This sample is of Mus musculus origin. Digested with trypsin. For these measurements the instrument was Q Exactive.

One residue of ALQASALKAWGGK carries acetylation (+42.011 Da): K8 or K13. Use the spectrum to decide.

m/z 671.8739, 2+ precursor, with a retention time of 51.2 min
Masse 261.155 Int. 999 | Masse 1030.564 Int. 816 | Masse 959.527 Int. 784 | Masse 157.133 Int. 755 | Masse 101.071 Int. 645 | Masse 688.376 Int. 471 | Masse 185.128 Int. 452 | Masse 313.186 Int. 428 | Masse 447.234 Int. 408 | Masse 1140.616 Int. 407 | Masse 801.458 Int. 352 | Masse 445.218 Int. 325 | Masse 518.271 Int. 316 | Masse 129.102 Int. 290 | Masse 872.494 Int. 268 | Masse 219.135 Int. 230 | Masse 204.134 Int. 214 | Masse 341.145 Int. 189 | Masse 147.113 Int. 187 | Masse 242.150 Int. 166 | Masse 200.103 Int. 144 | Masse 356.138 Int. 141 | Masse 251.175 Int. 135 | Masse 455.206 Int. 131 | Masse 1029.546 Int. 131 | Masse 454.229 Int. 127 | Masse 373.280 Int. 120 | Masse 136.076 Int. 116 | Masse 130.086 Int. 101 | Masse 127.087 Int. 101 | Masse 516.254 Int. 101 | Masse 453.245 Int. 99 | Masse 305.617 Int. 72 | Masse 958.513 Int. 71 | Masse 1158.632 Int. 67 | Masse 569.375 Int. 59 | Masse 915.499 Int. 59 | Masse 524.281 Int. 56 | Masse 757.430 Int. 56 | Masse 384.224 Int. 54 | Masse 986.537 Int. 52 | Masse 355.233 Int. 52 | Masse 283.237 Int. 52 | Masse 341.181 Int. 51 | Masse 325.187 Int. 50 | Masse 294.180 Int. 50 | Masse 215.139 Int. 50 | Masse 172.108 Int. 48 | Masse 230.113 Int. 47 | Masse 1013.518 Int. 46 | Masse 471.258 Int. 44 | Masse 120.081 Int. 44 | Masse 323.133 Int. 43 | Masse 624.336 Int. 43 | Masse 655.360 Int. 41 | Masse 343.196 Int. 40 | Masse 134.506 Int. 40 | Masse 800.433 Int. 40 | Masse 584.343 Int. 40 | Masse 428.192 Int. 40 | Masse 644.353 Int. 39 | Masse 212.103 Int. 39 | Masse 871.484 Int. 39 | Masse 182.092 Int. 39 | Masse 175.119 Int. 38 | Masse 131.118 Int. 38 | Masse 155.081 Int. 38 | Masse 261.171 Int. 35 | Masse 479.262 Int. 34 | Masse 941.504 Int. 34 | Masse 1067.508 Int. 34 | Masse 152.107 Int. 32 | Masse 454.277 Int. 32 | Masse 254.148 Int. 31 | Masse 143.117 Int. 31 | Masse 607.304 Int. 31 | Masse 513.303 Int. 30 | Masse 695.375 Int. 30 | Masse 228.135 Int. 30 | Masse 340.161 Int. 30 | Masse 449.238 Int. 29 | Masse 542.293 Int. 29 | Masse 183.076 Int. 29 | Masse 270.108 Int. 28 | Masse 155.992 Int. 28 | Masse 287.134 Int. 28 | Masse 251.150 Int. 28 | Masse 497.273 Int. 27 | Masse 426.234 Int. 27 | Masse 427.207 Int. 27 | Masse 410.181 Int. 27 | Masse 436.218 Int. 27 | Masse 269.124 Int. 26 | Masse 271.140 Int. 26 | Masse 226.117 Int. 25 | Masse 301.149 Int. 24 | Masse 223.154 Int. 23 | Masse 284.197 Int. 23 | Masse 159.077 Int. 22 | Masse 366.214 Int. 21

So it is K8: ALQASALK(ac)AWGGK. The evidence from y3 at 261.155, y4 at 447.234 and y5 at 518.271 fits K8 and not K13.

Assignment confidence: high, 99%
Peak identities: {"y1": 147.113, "y2": 204.134, "y3": 261.155, "y4": 447.234, "y5": 518.271, "y6": 688.376, "y7": 801.458, "y8": 872.494, "y9": 959.527, "y10": 1030.564, "y11": 1158.632, "b2": 185.128, "b3": 313.186, "b4": 384.224, "b5": 471.258, "b6": 542.293, "y1-H2O": 129.102, "y1-NH3": 130.086, "y11-H2O": 1140.616, "b4-H2O": 366.214, "b5-H2O": 453.245, "b5-NH3": 454.229, "b6-H2O": 524.281, "a2": 157.133, "int AS": 159.077, "int QA-CO": 172.108, "int QA": 200.103, "int ASA-H2O": 212.103, "int ASA": 230.113, "int LQ": 242.150, "int QAS-H2O": 269.124, "int LK(ac)": 284.197, "int QAS": 287.134, "int ASAL": 343.196, "int ALK(ac)": 355.233, "imm Q": 101.071, "imm K(ac)": 143.117}